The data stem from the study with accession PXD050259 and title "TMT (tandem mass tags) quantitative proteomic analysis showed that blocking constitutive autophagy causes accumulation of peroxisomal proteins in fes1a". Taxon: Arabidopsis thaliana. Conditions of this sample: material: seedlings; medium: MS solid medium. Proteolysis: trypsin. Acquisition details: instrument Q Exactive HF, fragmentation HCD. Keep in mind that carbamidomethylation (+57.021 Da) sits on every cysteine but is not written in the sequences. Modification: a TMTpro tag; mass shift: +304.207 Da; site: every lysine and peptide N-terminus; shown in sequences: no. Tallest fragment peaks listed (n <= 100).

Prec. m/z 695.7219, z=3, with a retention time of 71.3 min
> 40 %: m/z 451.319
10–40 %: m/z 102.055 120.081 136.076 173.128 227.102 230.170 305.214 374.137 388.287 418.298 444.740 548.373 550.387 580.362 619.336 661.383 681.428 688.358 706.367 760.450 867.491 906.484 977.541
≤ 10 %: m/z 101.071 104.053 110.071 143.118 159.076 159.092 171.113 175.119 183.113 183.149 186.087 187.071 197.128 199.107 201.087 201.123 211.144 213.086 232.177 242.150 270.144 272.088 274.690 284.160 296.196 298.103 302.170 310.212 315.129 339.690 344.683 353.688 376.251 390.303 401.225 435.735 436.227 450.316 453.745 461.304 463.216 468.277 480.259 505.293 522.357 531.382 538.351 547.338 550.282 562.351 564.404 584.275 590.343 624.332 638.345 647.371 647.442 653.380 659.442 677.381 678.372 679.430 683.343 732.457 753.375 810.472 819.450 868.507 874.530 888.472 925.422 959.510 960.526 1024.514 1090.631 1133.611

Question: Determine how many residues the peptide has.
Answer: It has 14 residues.

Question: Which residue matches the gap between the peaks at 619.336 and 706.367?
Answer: The separation is 87.031, consistent with serine (S) at residue mass 87.032.

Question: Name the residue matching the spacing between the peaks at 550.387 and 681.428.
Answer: Gap 131.041: methionine (M), residue mass 131.040.

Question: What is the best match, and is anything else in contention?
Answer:
* AENSLSALQGEMVK (99%)

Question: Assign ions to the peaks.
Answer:
ion	m/z
y1+	451.32
b4+	706.37
intact tag	305.21
y2+	550.39
b3+	619.34
imm. E	102.06
y5+	867.49
y3+	681.43
b4-H2O+	688.36
b6+	906.48
b6-H2O+	888.47
b1+	376.25
b2+	505.29
b5+	819.45
b7-H2O+	959.51
imm. Q	101.07
y7-H2O+	1090.63
internal QGE	315.13
y4+	810.47
y8++	590.34
imm. M	104.05
a4+	678.37

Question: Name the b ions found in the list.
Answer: b1, b2, b3, b4, b5 and b6.

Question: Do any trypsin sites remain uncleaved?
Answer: None.

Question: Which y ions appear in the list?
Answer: y1, y2, y3, y4, y5 and y8.